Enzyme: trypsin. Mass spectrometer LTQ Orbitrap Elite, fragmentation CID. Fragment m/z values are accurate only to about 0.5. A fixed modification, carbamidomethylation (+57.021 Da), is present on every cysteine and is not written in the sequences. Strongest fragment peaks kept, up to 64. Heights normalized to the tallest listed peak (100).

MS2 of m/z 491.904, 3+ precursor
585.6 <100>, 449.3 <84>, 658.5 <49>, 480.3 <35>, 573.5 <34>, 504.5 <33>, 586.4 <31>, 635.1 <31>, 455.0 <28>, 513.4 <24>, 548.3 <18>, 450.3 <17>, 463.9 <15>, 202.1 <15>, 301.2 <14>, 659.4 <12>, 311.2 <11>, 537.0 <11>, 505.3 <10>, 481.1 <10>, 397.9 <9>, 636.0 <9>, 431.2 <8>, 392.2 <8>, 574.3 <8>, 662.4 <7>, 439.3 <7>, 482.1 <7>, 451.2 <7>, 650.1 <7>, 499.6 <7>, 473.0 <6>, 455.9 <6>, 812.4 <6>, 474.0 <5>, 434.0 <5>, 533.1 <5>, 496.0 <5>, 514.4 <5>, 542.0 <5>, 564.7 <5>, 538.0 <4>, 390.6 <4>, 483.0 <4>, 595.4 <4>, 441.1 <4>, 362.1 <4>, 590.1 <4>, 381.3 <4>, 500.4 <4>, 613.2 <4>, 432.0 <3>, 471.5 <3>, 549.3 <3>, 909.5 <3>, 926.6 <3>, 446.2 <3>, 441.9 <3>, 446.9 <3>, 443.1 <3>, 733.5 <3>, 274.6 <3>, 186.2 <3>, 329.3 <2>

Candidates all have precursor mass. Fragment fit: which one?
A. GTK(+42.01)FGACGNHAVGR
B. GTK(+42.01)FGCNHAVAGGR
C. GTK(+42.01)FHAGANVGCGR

The answer is C.

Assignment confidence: secure, 98%
Identified fragments:
392.2: y3
449.3: y4
548.3: y5
662.4: y6
733.5: y7
573.5: y11(2+)
658.5: y12(2+)
329.3: b3
812.4: b8
926.6: b9
463.9: b9(2+)
513.4: b10(2+)
542.0: b11(2+)
311.2: b3-H2O
595.4: b5-H2O
397.9: b8-H2O(2+)
455.0: b9-H2O(2+)
504.5: b10-H2O(2+)
301.2: a3
431.2: y9(2+) or y4-H2O
450.3: y4 iso1
549.3: y5 iso1